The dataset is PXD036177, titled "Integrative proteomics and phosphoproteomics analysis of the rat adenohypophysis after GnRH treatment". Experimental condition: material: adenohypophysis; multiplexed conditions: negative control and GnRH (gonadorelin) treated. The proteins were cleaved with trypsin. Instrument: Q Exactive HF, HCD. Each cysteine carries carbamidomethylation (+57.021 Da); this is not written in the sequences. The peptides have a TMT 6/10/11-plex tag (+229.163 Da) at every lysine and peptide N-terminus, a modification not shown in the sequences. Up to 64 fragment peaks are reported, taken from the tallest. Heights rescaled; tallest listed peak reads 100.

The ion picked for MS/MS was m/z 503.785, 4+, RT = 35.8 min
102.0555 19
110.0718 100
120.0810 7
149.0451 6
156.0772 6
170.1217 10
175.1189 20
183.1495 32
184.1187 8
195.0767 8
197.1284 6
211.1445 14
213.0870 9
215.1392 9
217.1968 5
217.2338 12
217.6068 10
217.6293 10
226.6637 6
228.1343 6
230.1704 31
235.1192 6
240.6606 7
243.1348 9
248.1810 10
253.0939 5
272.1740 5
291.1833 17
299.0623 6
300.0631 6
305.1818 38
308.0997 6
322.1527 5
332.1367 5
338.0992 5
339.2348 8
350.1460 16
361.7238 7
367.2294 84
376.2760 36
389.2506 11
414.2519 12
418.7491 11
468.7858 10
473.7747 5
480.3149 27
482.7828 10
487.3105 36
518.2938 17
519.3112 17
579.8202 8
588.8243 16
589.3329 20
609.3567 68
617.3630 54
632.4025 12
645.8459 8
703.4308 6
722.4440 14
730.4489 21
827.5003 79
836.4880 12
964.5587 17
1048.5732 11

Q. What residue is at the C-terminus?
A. R, arginine.

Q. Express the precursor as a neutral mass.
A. 2011.111 Da, which is the difference m/z − 1.00728 multiplied by 4.

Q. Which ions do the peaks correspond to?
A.
m/z 175.1189: y1+
m/z 389.2506: y3+
m/z 518.2938: y4+
m/z 617.3630: y5+
m/z 730.4489: y6+
m/z 827.5003: y7+
m/z 414.2519: y7++
m/z 964.5587: y8+
m/z 482.7828: y8++
m/z 588.8243: y10++
m/z 645.8459: y11++
m/z 367.2294: b1+
m/z 184.1187: b1++
m/z 480.3149: b2+
m/z 240.6606: b2++
m/z 609.3567: b3+
m/z 305.1818: b3++
m/z 722.4440: b4+
m/z 361.7238: b4++
m/z 836.4880: b5+
m/z 418.7491: b5++
m/z 1048.5732: b7+
m/z 473.7747: y8-H2O++
m/z 579.8202: y10-H2O++
m/z 339.2348: a1+
m/z 183.1495: internal PI-CO
m/z 197.1284: internal TL-H2O
m/z 211.1445: internal PI
m/z 213.0870: internal PD
m/z 215.1392: internal TL
m/z 228.1343: internal IN
m/z 235.1192: internal HP
m/z 243.1348: internal LE
m/z 253.0939: internal DH
m/z 350.1460: internal PDH
m/z 102.0555: imm(E)
m/z 110.0718: imm(H)
m/z 230.1704: whole tag

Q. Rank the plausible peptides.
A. HLEINPDHPIVETLR
Reliability: firm

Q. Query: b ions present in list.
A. b1, b2, b3, b4, b5 and b7.

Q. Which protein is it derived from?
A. Heat shock protein HSP 90-beta (Hsp90ab1, P34058), residues 625 to 639; number of other genes with the same peptide: 2.

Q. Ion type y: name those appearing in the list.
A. y1, y3, y4, y5, y6, y7, y8, y10 and y11.

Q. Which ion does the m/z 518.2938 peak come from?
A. Peak at m/z 518.2938, assigned y4+: the last 4 residues (ETLR), charge 1+.